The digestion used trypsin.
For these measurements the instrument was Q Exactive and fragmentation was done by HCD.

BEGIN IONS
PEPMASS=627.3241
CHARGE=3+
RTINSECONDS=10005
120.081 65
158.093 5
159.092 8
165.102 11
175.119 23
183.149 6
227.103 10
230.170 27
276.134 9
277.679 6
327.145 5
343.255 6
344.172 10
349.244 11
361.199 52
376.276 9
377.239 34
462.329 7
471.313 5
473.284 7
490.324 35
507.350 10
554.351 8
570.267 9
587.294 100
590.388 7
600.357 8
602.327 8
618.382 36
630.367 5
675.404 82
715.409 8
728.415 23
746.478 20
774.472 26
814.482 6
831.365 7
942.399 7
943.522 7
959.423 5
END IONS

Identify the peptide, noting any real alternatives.
(tmt)-FLQGVFQEDPEWR
Est. probability: 99%

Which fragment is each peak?
120.081 -> immonium F | 158.093 -> y1-17 | 159.092 -> immonium W | 175.119 -> y1 | 227.103 -> PE internal | 230.170 -> intact tag | 276.134 -> FQ internal | 344.172 -> y2-17 | 349.244 -> a1 | 361.199 -> y2 | 377.239 -> b1 | 462.329 -> a2 | 490.324 -> b2 | 570.267 -> y4-17 | 587.294 -> y4 | 590.388 -> a3 | 618.382 -> b3 | 675.404 -> b4 | 746.478 -> a5 | 774.472 -> b5 | 831.365 -> y6 | 942.399 -> y7-17 | 959.423 -> y7

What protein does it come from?
Endoplasmic reticulum aminopeptidase 2 (ERAP2, Q6P179), residues 566 to 578.

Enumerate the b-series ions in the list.
b1, b2, b3, b4 and b5.

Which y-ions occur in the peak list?
y1, y2, y4, y6 and y7.